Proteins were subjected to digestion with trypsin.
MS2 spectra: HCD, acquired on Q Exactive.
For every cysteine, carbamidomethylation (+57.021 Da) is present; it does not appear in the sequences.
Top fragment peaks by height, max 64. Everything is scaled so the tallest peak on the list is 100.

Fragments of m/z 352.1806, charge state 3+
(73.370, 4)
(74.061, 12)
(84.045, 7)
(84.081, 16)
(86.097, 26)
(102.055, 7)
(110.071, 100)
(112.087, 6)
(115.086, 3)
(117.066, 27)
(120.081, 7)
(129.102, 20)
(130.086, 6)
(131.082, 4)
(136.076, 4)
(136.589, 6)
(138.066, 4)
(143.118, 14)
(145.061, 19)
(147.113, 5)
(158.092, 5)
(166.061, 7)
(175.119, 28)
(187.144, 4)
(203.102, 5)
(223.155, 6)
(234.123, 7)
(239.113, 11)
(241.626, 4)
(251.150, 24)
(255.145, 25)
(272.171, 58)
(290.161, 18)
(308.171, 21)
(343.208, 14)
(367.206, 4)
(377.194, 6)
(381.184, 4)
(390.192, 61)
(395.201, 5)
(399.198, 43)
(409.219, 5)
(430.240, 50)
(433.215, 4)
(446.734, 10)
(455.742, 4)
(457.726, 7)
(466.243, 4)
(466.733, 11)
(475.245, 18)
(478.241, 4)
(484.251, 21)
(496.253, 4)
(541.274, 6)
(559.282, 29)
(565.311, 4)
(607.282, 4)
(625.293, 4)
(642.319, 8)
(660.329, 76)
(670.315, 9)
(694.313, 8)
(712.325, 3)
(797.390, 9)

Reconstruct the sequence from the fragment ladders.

Taking the precursor at m/z 352.1806 with its charge of 3+, we get a neutral mass of 1053.520 Da.

y series, read from the C-terminus, beginning at water plus a proton (19.018):
y1 175.119: +156.101 = R
y2 272.171: +97.052 = P
y3 343.208: +71.037 = A
y4 430.240: +87.032 = S
y5 559.282: +129.042 = E
y6 660.329: +101.047 = T
y7 797.390: +137.061 = H
What remains between the final y ion and the whole peptide (MH+)? 257.14 = a gap that fits E + K, or R + T (order open)

b series, N-terminal end first, starting from the mass of a proton (1.007):
b2 145.061: +144.054 = a gap that fits G + S (order open)
b4 395.201: +250.140 = a gap that fits H + L/I (order open)
b5 496.253: +101.052 = T
b6 625.293: +129.040 = E
b7 712.325: +87.032 = S
What remains between the final b ion and the whole peptide (MH+, less water)? 324.19 = unidentified residues

Across the two ladders, b 145.061 to the complement of y 797.390: 113.08 = L/I

That gives [144.054 Da]LHTESAPR; these steps do not settle the rest. Read L as L or I.

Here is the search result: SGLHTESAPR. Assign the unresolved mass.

SG accounts for the 144.054 gap (calc. 144.053).
The whole peptide comes to 1053.520 Da, against 1053.520 measured.

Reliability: 0.99
Peaks accounted for: imm. H = 110.071 | y(6)+ = 660.329 | y(7)-H2O++ = 390.192 | y(2)+ = 272.171 | y(4)+ = 430.240 | y(7)++ = 399.198 | y(5)+ = 559.282 | y(1)+ = 175.119 | a(2)+ = 117.066 | imm. L/I = 86.097 | y(2)-NH3+ = 255.145 | internal LH = 251.150 | internal GLH = 308.171 | y(9)++ = 484.251 | b(2)+ = 145.061 | y(9)-H2O++ = 475.245 | y(3)+ = 343.208 | imm. T = 74.061 | internal HT = 239.113 | y(8)-H2O++ = 446.734 | y(7)+ = 797.390 | y(6)-H2O+ = 642.319 | b(7)-H2O+ = 694.313 | imm. E-H2O = 84.045 | imm. E = 102.055 | y(2)++ = 136.589 | imm. R-NH3 = 112.087 | y(5)-H2O+ = 541.274 | b(4)-H2O+ = 377.194 | internal LH-CO = 223.155 | b(4)+ = 395.201 | internal GLHT = 409.219 | y(1)-NH3+ = 158.092 | y(8)++ = 455.742 | b(6)-H2O+ = 607.282 | b(6)+ = 625.293 | b(5)+ = 496.253 | a(4)+ = 367.206 | b(5)-H2O+ = 478.241 | b(7)+ = 712.325